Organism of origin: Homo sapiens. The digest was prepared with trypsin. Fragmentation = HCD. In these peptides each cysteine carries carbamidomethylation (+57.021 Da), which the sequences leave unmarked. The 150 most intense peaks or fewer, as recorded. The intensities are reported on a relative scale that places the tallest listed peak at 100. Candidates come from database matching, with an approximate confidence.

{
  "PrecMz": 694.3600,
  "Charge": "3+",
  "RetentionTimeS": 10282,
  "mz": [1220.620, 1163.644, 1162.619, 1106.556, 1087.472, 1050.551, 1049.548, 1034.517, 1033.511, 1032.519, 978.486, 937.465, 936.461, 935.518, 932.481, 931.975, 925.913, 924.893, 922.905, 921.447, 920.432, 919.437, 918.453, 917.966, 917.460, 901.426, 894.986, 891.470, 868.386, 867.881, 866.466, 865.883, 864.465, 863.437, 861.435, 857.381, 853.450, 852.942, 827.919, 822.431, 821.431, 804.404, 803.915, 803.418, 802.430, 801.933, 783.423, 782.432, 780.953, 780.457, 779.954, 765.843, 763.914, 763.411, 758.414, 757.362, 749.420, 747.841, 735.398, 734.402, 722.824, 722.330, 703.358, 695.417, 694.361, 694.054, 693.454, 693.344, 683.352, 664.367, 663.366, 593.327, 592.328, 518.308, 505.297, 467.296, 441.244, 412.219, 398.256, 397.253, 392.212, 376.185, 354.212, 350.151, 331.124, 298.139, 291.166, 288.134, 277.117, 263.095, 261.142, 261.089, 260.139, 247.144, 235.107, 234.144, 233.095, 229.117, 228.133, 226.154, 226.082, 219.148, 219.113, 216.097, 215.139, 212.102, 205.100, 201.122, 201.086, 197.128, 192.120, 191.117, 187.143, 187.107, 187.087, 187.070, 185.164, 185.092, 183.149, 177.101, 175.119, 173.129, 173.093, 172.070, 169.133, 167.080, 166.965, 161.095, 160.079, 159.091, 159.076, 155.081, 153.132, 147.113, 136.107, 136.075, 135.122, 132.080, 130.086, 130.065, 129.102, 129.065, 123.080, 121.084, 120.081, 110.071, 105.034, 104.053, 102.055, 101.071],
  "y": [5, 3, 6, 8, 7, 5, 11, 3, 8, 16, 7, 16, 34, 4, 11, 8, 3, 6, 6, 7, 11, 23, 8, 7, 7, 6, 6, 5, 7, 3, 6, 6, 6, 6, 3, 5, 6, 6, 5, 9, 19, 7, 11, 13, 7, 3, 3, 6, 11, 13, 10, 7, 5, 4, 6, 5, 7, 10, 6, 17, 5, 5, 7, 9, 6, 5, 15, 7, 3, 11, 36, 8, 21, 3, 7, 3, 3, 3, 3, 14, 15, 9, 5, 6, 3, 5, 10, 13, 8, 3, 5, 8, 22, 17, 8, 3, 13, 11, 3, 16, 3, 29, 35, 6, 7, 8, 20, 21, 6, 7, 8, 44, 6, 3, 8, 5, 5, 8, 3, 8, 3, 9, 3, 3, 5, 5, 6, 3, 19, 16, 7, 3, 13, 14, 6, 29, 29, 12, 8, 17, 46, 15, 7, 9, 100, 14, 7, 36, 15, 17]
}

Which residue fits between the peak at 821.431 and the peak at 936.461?
The peaks are 115.030 apart, matching aspartate (D) with residue mass 115.027.

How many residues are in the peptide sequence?
20 residues in total.

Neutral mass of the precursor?
With 1.00728 as the proton mass, (m/z − 1.00728) × 3 = 2080.058 Da.

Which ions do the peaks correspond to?
Imm-Q: 101.071
Imm-E: 102.055
Imm-M: 104.053
Imm-F: 120.081
Imm-F 13C: 121.084
y(1)-H2O: 129.102
y(1)-NH3: 130.086
y(1): 147.113
internal SA: 159.076
internal SP-H2O: 167.080
internal SL-CO: 173.129
internal SP: 185.092
internal LT-CO: 187.143
a(2): 191.117
a(2) 13C: 192.120
internal LT-H2O: 197.128
internal SL: 201.122
internal LT: 215.139
b(2): 219.113
internal PK: 226.154
internal LD: 229.117
internal ME-CO: 233.095
y(2): 234.144
internal ME: 261.089
y(3): 291.166
b(3): 350.151
internal PKQ: 354.212
y(4): 392.212
internal SPKQ: 441.244
internal PKQI: 467.296
y(5): 505.297
y(6): 592.328
y(6) 13C: 593.327
y(7): 663.366
y(7) 13C: 664.367
precursor^3: 694.361
y(8): 734.402
y(15)-H2O^2: 749.420
y(15)^2: 758.414
y(16)^2: 801.933
y(9)-H2O: 803.418
y(9)-NH3: 804.404
y(9): 821.431
y(9) 13C: 822.431
y(17)^2: 866.466
b(8)-H2O: 901.426
y(10)-H2O: 918.453
b(8): 919.437
b(8) 13C: 920.432
y(18)^2: 931.975
y(18)^2 13C: 932.481
y(10): 936.461
y(10) 13C: 937.465
b(9): 1032.519
y(11): 1049.548
y(11) 13C: 1050.551
y(12): 1162.619

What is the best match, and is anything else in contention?
AFMESPKQILDSAASLTGSK, probability 90%

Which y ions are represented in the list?
y1, y2, y3, y4, y5, y6, y7, y8, y9, y10, y11, y12, y15, y16, y17 and y18.

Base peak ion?
m/z 120.081 is labelled Imm-F, which refers to the immonium ion of phenylalanine.

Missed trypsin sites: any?
Yes, 1; the enzyme did not cut after K7.